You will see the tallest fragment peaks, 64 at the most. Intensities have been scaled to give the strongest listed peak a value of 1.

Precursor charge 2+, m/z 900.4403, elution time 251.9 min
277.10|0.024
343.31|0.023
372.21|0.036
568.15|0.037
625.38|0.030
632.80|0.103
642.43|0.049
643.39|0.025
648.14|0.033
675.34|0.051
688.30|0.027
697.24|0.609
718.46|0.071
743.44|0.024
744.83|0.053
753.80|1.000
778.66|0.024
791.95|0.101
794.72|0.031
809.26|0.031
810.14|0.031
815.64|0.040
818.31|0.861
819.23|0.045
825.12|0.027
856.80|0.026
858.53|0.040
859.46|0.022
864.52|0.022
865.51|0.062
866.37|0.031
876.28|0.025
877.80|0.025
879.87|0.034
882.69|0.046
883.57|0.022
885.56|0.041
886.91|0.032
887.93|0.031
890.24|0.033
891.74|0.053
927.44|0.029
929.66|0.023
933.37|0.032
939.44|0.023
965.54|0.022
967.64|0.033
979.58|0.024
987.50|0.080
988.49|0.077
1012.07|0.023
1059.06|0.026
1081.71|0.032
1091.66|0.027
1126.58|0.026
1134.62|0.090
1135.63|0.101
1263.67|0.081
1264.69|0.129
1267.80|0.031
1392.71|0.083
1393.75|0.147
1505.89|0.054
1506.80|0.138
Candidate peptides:
#1 (tmt)-IEGLTDEFEELEF, probability 90%
Modified residues: a TMT 6/10/11-plex tag on the N-terminus | Error: -3.1 ppm | Matched intensity: 11% | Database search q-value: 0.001 | From protein: Acidic leucine-rich nuclear phosphoprotein 32 family member A (Anp32a, P49911) | Location: 34-46 | Measured neutral mass: 1798.866 Da | Specificity: one end was not made by the enzyme
Fragment assignments:
| m/z | ion |
|---|---|
| 277.10 | y2-H2O |
| 343.31 | b1 |
| 642.43 | b4 |
| 643.39 | b4 iso1 |
| 743.44 | b5 |
| 858.53 | b6 |
| 859.46 | b6 iso1 |
| 987.50 | b7 |
| 1134.62 | b8 |
| 1263.67 | b9 |
| 1392.71 | b10 |
| 1505.89 | b11 |

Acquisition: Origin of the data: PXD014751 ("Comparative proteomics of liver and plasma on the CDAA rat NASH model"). The sample was prepared from Rattus norvegicus. The sample: strain: Han Wistar (RjHan:WI); time: 12 weeks on diet; diet: CDAA and CSAA animals mixed in one TMT plex. Enzyme used for proteolysis: trypsin. The mass spectrometer used was Orbitrap Fusion Lumos, with CID as the fragmentation method. Fragment tolerance: 0.5 m/z.